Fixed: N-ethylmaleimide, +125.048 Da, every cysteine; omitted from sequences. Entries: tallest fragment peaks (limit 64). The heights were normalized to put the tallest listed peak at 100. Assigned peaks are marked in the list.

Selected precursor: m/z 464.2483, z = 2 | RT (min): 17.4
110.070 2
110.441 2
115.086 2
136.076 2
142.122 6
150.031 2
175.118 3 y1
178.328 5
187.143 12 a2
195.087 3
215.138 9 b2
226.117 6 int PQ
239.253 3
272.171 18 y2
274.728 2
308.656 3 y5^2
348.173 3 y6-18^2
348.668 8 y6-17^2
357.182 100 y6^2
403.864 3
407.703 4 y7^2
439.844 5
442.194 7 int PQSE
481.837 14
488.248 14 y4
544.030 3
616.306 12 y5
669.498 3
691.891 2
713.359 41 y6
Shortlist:
1. LTPQSEPR	0.99
PTMs: none | Chemical formula: C39H66N12O14 | Matched intensity: 80% | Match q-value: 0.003 | Measured neutral mass: 926.482 Da | Order not shown by the fragments: S5-E6

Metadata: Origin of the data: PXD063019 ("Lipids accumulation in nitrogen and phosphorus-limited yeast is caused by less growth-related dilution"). The study's record names Yarrowia lipolytica and Rhodotorula toruloides. Experimental condition: strain: IFO0880; material: cells; method: label-free data-dependent acquisition, Orbitrap Fusion Lumos. Proteins were subjected to digestion with trypsin. Fragmented by HCD.